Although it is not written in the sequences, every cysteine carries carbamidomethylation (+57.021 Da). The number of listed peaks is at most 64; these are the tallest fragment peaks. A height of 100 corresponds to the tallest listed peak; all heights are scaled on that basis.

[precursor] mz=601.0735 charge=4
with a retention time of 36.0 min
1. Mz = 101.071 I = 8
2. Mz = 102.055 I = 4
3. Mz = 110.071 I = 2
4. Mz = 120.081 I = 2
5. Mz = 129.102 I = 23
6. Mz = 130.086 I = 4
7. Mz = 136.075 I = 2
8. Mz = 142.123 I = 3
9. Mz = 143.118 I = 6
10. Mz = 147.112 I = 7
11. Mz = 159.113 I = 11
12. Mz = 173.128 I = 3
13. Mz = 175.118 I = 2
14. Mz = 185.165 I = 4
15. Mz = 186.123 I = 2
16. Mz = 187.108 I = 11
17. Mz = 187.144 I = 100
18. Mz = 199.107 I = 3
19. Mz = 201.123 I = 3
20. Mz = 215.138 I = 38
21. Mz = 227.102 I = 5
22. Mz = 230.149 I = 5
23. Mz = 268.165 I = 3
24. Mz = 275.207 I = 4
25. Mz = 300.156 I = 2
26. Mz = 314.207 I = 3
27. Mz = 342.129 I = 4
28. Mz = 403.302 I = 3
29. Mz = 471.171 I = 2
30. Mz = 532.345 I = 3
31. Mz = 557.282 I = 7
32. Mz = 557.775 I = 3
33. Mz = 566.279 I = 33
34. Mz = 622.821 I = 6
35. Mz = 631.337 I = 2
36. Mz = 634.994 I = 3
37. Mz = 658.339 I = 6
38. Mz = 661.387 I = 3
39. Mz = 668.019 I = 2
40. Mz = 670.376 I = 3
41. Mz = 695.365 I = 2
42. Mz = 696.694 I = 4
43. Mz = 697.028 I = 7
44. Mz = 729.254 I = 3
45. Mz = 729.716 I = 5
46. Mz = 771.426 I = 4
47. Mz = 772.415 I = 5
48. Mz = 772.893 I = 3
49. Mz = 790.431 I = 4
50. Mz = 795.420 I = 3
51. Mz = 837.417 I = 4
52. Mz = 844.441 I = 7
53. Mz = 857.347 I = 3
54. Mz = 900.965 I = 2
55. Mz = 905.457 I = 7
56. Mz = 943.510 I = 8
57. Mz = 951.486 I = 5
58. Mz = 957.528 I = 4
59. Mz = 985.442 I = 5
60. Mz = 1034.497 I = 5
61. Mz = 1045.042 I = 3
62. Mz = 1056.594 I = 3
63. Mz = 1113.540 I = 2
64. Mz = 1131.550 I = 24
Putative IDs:
- TLVSVTKEGLELPEDEEEKKK - 0.99
Mods: none; Precursor mass error: +0.6 ppm; Bonds covered: 14 of 20; Source protein: Heat shock protein HSP 90-alpha (HSP90AA1, P07900); Protein positions: 540-560; Precursor neutral mass: 2400.265 Da; Order not shown by the fragments: T1-L2, S4-V5, K7-E11
Matched peaks: 102.06 = immonium E, 129.10 = y1-H2O, 130.09 = y1-NH3, 147.11 = y1, 159.11 = int VS-CO, 173.13 = int VT-CO, 187.11 = int VS, 187.14 = a2, 199.11 = int PE-CO, 201.12 = int VT, 215.14 = b2, 227.10 = int PE, 230.15 = int TK, 275.21 = y2, 300.16 = int EGL, 314.21 = b3, 342.13 = int PED, 403.30 = y3, 471.17 = int PEDE, 532.35 = y4, 566.28 = y9 2+, 622.82 = y10 2+, 661.39 = y5, 696.69 = y18 3+, 697.03 = y18 3+ isotope, 729.25 = int PEDEEE, 729.72 = y19 3+, 772.42 = y6-H2O, 790.43 = y6, 900.97 = y15 2+, 905.46 = y7, 951.49 = y16 2+, 1034.50 = y8, 1113.54 = y9-H2O, 1131.55 = y9

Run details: Organism of origin: Homo sapiens. The sample: treatment: untreated. Protease: trypsin. Peptides were fragmented with HCD and the spectra were recorded on Orbitrap Exploris 240.